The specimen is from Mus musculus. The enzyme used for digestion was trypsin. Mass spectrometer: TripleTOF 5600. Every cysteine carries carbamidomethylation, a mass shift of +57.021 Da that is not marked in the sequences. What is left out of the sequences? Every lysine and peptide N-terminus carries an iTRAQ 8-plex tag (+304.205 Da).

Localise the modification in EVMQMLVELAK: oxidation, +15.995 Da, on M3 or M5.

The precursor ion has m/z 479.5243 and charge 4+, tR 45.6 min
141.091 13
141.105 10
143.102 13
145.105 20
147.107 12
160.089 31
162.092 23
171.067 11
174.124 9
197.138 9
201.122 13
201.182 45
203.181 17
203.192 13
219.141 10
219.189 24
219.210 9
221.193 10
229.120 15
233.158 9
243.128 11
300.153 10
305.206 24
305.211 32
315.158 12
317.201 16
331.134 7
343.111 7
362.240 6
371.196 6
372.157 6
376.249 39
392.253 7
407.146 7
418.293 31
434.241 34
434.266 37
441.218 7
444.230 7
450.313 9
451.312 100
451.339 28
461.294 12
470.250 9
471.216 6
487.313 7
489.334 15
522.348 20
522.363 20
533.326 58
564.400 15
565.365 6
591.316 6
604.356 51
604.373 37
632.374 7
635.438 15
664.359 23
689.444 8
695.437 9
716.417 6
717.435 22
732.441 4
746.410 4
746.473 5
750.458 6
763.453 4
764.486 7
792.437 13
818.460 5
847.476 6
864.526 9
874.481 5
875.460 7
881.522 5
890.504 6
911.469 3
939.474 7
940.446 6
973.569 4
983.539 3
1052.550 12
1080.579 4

The observation of b3 at 664.359 and b4 at 792.437 is consistent with M5 and inconsistent with M3. With the modification at M5, the peptide reads EVMQM(ox)LVELAK.

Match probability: 0.95
Ion assignments: 305.211: whole tag | 407.146: internal-MQM(ox) | 451.312: y1 | 522.348: y2 | 533.326: b2 | 635.438: y3 | 664.359: b3 | 746.473: y4-H2O | 764.486: y4 | 792.437: b4 | 875.460: b5-CH4SO | 911.469: a5 | 939.474: b5 | 1052.550: b6